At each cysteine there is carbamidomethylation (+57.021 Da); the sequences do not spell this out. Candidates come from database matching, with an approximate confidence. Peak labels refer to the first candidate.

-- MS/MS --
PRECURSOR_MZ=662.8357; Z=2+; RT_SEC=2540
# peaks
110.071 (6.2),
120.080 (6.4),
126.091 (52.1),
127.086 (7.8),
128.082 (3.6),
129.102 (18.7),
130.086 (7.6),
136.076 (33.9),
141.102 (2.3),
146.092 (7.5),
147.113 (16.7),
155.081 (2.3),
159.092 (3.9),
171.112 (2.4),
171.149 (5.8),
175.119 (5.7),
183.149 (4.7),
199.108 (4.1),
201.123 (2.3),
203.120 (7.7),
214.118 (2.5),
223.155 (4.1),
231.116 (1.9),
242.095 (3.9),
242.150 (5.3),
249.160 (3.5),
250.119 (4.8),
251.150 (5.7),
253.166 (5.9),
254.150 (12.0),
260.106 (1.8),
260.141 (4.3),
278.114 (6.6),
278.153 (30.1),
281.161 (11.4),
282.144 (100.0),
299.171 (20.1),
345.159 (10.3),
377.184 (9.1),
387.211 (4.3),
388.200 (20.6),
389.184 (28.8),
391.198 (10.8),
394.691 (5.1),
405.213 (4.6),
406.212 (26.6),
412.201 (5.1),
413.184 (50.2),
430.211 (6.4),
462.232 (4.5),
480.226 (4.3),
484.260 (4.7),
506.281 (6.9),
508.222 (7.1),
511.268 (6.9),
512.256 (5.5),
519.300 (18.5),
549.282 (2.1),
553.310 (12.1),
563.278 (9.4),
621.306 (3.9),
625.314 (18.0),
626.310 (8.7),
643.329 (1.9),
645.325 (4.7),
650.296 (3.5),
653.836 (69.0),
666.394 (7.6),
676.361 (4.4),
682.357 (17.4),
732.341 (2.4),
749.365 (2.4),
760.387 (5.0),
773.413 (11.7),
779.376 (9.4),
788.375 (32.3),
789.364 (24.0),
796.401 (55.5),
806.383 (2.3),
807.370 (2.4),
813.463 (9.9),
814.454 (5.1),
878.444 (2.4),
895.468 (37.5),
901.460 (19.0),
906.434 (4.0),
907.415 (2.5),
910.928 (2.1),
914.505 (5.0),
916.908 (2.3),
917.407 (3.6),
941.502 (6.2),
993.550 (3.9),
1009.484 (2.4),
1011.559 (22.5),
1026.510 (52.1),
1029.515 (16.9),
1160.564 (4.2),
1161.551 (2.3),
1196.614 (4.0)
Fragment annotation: 129.102 -> y1-H2O, 130.086 -> y1-NH3, 136.076 -> immonium Y, 147.113 -> y1, 203.120 -> int. MV-CO, 214.118 -> int. VN, 231.116 -> int. MV, 242.150 -> int. IQ, 250.119 -> int. NY-CO, 260.106 -> int. QM, 260.141 -> y2-H2O, 278.114 -> int. NY, 278.153 -> y2, 281.161 -> b2-H2O, 282.144 -> b2-NH3, 299.171 -> b2, 345.159 -> int. MVN, 377.184 -> int. VNY, 388.200 -> y3-H2O, 389.184 -> y3-NH3, 391.198 -> int. NYI, 394.691 -> b6-H2O++, 405.213 -> int. YIQ, 406.212 -> y3, 412.201 -> b3-H2O, 413.184 -> b3-NH3, 430.211 -> b3, 508.222 -> int. MVNY, 511.268 -> b4-H2O, 512.256 -> b4-NH3, 519.300 -> y4, 625.314 -> b5-H2O, 653.836 -> precursor-H2O++, 682.357 -> y5, 779.376 -> y6-NH3, 788.375 -> b6-H2O, 789.364 -> b6-NH3, 796.401 -> y6, 806.383 -> b6, 878.444 -> y7-NH3, 895.468 -> y7, 901.460 -> b7-H2O, 1009.484 -> y8-NH3, 1026.510 -> y8, 1029.515 -> b8-H2O, 1160.564 -> b9-H2O, 1161.551 -> b9-NH3
Sequence: [+42.0106]-QKMVNYIQMK
Match confidence: 0.85
Other possibilities: QK[+42.0106]MVNYIQMK 0.05
Modified residues: acetylation on the N-terminus
Precursor mass error: -8.3 ppm
Explained intensity: 72%
Measured neutral mass: 1323.657 Da
Residues the ladder does not order: Q1-K2

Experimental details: The sample originates from Homo sapiens. The sample was digested using trypsin. Fragmentation type: HCD.